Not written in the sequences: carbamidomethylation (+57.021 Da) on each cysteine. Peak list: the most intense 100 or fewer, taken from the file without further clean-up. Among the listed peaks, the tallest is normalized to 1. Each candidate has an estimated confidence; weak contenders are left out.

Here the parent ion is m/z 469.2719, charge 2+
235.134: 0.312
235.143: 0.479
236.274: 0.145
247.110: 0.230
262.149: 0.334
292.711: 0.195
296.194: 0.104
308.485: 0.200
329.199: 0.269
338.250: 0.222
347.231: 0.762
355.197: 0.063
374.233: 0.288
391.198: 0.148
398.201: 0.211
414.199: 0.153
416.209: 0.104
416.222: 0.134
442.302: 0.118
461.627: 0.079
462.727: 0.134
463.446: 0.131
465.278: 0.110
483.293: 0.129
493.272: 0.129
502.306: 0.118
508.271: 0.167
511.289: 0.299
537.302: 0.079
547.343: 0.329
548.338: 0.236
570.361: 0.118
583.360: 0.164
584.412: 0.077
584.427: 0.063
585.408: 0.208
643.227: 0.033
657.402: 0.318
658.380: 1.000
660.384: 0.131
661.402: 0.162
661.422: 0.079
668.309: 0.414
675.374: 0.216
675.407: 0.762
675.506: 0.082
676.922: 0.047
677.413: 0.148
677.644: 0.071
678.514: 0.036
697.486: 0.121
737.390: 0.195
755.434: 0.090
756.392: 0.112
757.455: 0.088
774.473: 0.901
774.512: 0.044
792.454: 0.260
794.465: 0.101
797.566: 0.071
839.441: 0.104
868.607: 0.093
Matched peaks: y3 347.231, y5 547.343, y6 675.407, y7 774.473, b3 391.198, y4-18 442.302, y6-18 657.402, y6-17 658.380, y6-18^2 329.199, y7-17 757.455, a2 235.143
Top candidate: YVQSLSLK
Reliability: fairly confident
Modified residues: none
Error: +1.3 ppm
Share of listed intensity explained: 41%

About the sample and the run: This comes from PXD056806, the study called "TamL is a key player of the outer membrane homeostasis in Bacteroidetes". Source species: Flavobacterium johnsoniae. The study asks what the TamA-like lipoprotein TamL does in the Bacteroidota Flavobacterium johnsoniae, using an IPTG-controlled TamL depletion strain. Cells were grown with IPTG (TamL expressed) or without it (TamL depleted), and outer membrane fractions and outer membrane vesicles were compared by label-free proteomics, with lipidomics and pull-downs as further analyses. Protease: trypsin. Measurements were performed with timsTOF Pro as the instrument.